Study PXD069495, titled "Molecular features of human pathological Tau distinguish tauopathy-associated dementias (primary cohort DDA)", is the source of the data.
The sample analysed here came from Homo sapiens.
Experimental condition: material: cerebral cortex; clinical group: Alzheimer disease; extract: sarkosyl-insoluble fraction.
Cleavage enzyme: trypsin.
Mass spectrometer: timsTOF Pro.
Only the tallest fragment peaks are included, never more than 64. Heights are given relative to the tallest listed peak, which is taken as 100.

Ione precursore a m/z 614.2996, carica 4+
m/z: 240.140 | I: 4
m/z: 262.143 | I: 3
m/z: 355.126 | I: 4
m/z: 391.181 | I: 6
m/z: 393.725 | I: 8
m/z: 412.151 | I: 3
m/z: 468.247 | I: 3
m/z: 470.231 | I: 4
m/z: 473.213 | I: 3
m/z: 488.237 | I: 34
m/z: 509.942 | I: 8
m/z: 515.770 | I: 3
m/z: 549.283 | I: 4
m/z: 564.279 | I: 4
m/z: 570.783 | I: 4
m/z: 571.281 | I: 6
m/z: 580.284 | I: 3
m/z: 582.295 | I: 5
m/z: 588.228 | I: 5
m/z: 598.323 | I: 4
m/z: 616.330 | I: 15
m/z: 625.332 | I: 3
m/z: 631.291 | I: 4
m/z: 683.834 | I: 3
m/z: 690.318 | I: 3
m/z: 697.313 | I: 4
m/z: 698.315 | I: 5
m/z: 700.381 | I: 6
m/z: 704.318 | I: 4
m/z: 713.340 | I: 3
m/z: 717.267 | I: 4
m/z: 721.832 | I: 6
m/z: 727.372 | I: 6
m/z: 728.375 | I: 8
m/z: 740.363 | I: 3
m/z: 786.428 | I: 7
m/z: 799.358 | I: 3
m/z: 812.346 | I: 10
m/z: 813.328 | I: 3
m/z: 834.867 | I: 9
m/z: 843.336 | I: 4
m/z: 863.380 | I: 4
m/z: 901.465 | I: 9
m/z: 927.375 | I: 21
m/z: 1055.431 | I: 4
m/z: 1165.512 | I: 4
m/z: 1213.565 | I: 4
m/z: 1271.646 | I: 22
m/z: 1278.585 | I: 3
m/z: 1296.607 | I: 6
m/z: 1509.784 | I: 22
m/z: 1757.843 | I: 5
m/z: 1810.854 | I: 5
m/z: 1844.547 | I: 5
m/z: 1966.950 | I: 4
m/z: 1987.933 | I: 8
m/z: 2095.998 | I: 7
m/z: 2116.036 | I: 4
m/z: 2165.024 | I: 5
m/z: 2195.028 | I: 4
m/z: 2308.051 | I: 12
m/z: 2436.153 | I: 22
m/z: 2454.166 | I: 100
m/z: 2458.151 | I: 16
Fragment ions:
2454.166	p
488.237	y4
1271.646	y11
1509.784	y13-H2O
927.375	b8
616.330	y5
2308.051	b20
812.346	b7
834.867	b14++
901.465	y8
509.942	y13+++
393.725	y7++
786.428	y7
1296.607	b11
700.381	y12++
391.181	y3
571.281	y10-NH3++
582.295	b5
1757.843	y15
1966.950	b17
863.380	b15++
598.323	y5-H2O
1165.512	b10-H2O
564.279	b5-H2O
697.313	b6
704.318	b12-H2O++
570.783	y10-H2O++
470.231	y4-H2O
1055.431	b9
262.143	y2
1278.585	b11-H2O
713.340	b12++
468.247	b4
Matches:
- [-17.0265]-QVEKNDDDQKIEQDGIKPEDK, probability 99%
PTMs: cyclisation to pyroglutamate on the N-terminus | Formula: C102H164N28O42 | Calculated mass: 2453.1558 Da | Matched intensity: 69% | Order taken from the database: Q1-K4